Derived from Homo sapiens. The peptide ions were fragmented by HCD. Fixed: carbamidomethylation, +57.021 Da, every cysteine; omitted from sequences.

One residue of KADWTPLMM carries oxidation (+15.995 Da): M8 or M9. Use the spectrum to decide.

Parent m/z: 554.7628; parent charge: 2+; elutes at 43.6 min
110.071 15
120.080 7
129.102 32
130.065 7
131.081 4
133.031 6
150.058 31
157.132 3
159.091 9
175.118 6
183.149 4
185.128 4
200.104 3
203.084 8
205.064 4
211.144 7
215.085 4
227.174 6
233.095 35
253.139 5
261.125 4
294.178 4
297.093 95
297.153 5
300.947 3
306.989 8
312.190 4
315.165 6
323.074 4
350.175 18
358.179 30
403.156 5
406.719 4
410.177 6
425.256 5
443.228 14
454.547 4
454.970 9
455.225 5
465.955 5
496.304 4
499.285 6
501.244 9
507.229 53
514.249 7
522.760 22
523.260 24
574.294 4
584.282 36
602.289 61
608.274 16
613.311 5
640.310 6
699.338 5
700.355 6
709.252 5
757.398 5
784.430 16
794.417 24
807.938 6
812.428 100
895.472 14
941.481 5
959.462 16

A modification at M8 accounts for y1+ at 150.058 and b8+ at 959.462, whereas one at M9 does not. The peptide is KADWTPLM(+15.99)M; the site is M8.

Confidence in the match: near certain
Peak annotations: 150.058 y1+; 159.091 W immonium; 183.149 int. PL-CO; 211.144 int. PL; 233.095 y2-CH4SO+; 261.125 int. LM(+15.99); 294.178 int. TPL-H2O; 297.093 y2+; 297.153 b3-H2O+; 312.190 int. TPL; 315.165 b3+; 350.175 b6++; 358.179 int. PLM(+15.99); 406.719 b7++; 410.177 y3+; 443.228 y4-CH4SO+; 501.244 b4+; 507.229 y4+; 522.760 precursor-CH4SO++; 523.260 precursor-CH4SO++ M+1; 574.294 a5+; 584.282 b5-H2O+; 602.289 b5+; 608.274 y5+; 699.338 b6+; 784.430 a7+; 794.417 b7-H2O+; 812.428 b7+; 959.462 b8+